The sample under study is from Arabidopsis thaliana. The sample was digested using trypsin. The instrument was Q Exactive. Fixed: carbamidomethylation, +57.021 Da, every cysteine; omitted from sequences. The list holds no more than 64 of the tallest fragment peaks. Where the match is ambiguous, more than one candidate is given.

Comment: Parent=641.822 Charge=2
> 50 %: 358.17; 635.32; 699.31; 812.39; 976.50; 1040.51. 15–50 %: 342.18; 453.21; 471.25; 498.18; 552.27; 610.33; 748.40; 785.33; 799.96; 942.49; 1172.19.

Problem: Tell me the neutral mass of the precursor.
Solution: Neutral mass = 2 × (m/z − 1.00728) = 1281.629 Da.

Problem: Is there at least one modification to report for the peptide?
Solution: Yes - oxidation on M6.

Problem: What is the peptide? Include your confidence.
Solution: LEDLLM(ox)VYDR, probability 99%

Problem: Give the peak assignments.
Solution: 453.21 y3; 471.25 b4; 552.27 y4; 635.32 y5-CH4SO; 699.31 y5; 748.40 y6-CH4SO; 812.39 y6; 1040.51 y8

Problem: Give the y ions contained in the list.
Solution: y3, y4, y5, y6 and y8.

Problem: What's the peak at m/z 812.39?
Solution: m/z 812.39 is due to y6, that is, the last 6 residues (LMVYDR), charge 1+.

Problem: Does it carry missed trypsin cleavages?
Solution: No missed sites.